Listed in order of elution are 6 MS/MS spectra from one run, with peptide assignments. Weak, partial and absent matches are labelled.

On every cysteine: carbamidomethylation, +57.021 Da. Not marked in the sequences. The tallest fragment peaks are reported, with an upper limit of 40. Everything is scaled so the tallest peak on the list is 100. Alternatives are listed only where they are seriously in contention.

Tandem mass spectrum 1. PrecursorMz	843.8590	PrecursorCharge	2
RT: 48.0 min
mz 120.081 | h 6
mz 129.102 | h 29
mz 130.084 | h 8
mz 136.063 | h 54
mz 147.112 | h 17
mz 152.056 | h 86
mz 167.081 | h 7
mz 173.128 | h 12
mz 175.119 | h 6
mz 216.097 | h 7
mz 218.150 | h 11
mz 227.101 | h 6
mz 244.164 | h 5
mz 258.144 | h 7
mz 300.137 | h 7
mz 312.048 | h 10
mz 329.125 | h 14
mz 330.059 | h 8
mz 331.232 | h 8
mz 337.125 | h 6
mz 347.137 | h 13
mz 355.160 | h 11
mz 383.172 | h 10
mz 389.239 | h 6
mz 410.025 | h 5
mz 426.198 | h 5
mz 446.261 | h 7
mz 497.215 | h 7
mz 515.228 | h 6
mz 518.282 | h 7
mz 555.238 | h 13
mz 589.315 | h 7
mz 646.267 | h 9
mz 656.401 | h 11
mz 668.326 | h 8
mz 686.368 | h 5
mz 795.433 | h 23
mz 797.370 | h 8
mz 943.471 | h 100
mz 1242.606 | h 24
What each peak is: y8 = 943.471 | y1-H2O = 129.102 | y11-H3PO4 = 1242.606 | y1 = 147.112 | b3-H2O = 329.125 | b3 = 347.137 | internal-PEQAE = 555.238 | internal-PEQ = 355.160 | b6-H3PO4 = 646.267 | internal-PEQAEL = 668.326 | y1-NH3 = 130.084 | y5 = 589.315 | y2-H2O = 258.144 | y4 = 518.282 | y3 = 389.239 | internal-PEQA = 426.198
Assignment: MSQMS[+79.9663]VPEQAELEK
Conf.: fairly high
Other contenders: none found

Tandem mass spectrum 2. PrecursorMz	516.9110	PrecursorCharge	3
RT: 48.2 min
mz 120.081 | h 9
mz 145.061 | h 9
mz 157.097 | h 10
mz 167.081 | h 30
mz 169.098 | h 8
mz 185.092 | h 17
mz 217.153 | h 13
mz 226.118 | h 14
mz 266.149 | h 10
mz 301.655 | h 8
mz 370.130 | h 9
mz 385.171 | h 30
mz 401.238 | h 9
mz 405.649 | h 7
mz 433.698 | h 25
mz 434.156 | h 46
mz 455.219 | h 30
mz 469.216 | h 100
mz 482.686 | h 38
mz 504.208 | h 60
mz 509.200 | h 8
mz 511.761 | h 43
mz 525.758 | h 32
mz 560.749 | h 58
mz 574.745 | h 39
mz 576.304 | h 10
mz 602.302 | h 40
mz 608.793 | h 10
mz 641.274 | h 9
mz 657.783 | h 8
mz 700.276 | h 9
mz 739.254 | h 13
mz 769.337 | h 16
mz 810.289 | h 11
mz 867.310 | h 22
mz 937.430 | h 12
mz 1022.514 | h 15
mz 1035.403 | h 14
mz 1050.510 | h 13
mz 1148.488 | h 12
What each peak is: b9-H3PO4^2 = 469.216 | b7^2 = 434.156 | b10^2 = 574.745 | b8^2 = 482.686 | b10-H3PO4^2 = 525.758 | b7-H3PO4^2 = 385.171 | internal-PS-H2O = 167.081 | b8-H3PO4^2 = 433.698 | b7 = 867.310 | internal-PS = 185.092 | b7-H3PO4 = 769.337 | internal-AGP = 226.118 | b9 = 1035.403 | y2 = 217.153 | b5 = 739.254 | b10-H3PO4 = 1050.510 | b10 = 1148.488 | b9-H3PO4 = 937.430 | b6 = 810.289 | internal-PS-CO = 157.097 | b5-H3PO4 = 641.274 | b5^2 = 370.130 | y4 = 401.238 | b9-H2O^2 = 509.200 | internal-PA = 169.098 | b12-H2O^2 = 657.783 | b6^2 = 405.649
Assignment: RYS[+79.9663]DHAGPAIPSVV
Conf.: high
Other contenders: none found

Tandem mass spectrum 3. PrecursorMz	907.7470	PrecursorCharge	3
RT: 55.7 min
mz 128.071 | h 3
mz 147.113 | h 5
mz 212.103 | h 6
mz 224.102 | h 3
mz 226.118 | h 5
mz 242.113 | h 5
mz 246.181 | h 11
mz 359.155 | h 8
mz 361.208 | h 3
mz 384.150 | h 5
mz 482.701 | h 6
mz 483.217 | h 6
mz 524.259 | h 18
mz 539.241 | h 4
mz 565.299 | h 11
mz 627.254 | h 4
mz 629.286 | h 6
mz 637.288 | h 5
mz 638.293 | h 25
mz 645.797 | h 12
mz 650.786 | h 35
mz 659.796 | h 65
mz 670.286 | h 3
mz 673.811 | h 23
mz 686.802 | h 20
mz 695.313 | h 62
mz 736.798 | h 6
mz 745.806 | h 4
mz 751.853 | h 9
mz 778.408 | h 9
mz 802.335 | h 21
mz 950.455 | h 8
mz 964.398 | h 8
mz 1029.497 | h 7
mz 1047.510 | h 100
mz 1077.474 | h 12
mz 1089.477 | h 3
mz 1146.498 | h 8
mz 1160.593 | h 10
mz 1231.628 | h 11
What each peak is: y12-NH3^2 = 695.313 | y9 = 1077.474 | y8 = 964.398 | y2-H2O = 212.103 | y8^2 = 482.701 | b6 = 637.288 | y9^2 = 539.241 | y6 = 670.286
Assignment: SDLSSFDMLRYVETLLT[+79.9663]HM[+15.9949]GVNP
Conf.: low
Other contenders: none found

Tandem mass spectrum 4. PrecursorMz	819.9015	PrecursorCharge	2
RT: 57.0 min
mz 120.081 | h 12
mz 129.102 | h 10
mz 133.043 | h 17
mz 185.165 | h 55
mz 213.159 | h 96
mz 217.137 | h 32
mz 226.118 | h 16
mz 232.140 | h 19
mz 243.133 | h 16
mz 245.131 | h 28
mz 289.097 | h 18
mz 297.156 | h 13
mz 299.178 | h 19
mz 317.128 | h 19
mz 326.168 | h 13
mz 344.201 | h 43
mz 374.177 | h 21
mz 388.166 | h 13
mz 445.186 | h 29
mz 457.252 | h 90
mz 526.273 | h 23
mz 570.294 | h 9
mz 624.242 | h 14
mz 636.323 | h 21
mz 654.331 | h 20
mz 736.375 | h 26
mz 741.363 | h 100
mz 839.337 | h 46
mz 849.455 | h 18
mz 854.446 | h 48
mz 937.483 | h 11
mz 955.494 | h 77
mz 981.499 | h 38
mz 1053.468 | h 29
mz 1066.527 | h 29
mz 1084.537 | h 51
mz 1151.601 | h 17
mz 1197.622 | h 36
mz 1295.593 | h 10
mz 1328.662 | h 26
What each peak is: y7-H3PO4 = 741.363 | b2 = 213.159 | y4 = 457.252 | y9-H3PO4 = 955.494 | a2 = 185.165 | y10-H3PO4 = 1084.537 | y8-H3PO4 = 854.446 | y7 = 839.337 | b3 = 344.201 | y11-H3PO4 = 1197.622 | internal-ML-CO = 217.137 | y9 = 1053.468 | internal-ML = 245.131 | y12-H3PO4 = 1328.662 | y5-H3PO4 = 526.273 | y6-H3PO4 = 654.331 | y2 = 232.140 | internal-LE = 243.133 | internal-PQ = 226.118 | y5 = 624.242 | y11 = 1295.593
Assignment: LVMLETLSQS[+79.9663]PQGR
Conf.: high
Other contenders: none found

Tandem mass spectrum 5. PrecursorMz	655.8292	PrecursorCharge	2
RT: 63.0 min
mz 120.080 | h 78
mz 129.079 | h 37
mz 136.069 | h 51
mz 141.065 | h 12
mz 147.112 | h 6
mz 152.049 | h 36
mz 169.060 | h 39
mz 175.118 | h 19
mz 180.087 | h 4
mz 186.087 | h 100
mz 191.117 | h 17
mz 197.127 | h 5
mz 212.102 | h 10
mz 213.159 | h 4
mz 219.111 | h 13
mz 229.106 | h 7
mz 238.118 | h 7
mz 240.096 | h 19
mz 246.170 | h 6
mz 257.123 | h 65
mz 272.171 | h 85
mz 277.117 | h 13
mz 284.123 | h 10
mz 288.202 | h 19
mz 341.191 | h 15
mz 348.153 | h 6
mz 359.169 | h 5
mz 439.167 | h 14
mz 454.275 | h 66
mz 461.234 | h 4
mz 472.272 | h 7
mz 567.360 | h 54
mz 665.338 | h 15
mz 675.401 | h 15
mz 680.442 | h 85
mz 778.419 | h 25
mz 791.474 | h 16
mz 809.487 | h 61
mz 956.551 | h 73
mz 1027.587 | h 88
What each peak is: b2 = 186.087 | y9-H3PO4 = 1027.587 | y6-H3PO4 = 680.442 | y2 = 272.171 | imm(F) = 120.080 | y8-H3PO4 = 956.551 | y4-H3PO4 = 454.275 | b3 = 257.123 | y7-H3PO4 = 809.487 | y5-H3PO4 = 567.360 | b2-NH3 = 169.060 | y6 = 778.419 | y1 = 175.118 | b3-NH3 = 240.096 | internal-AF-CO = 191.117 | y5 = 665.338 | y3-H3PO4 = 341.191 | y3 = 439.167 | internal-FE = 277.117 | internal-AF = 219.111 | internal-AFE = 348.153 | internal-AFEL = 461.234
Assignment: GQAFELILS[+79.9663]PR
Conf.: high
Other contenders: none found

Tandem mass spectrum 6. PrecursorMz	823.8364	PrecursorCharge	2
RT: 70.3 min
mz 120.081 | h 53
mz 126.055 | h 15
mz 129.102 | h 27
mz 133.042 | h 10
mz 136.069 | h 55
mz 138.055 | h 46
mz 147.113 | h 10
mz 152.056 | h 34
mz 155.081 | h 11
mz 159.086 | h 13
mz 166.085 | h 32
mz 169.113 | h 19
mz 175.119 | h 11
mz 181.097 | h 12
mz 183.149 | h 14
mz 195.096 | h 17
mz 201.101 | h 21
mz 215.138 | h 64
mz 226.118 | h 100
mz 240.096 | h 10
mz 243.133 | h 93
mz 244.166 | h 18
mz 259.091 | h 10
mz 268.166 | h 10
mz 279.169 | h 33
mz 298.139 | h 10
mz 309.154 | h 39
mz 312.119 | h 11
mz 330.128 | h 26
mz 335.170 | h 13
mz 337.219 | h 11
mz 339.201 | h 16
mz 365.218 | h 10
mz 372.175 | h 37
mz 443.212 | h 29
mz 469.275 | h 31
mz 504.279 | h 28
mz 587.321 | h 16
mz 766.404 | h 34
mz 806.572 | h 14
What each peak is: b2 = 243.133 | a2 = 215.138 | imm(F) = 120.081 | b3 = 372.175 | y2 = 279.169 | y1 = 166.085 | b4 = 443.212 | y4 = 504.279 | internal-EEA = 330.128 | y5-H3PO4 = 587.321 | internal-PQL = 339.201 | internal-EEA-H2O = 312.119
Assignment: IEEAMDGSET[+79.9663]PQLF
Conf.: medium
Other contenders: IEEAMDGS[+79.9663]ETPQLF (very low)
The doubt is over which residue is modified.

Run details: The sample was taken from Homo sapiens. Sample details: material: cancer cell line. The digest was prepared with trypsin. The data come from Q Exactive Plus.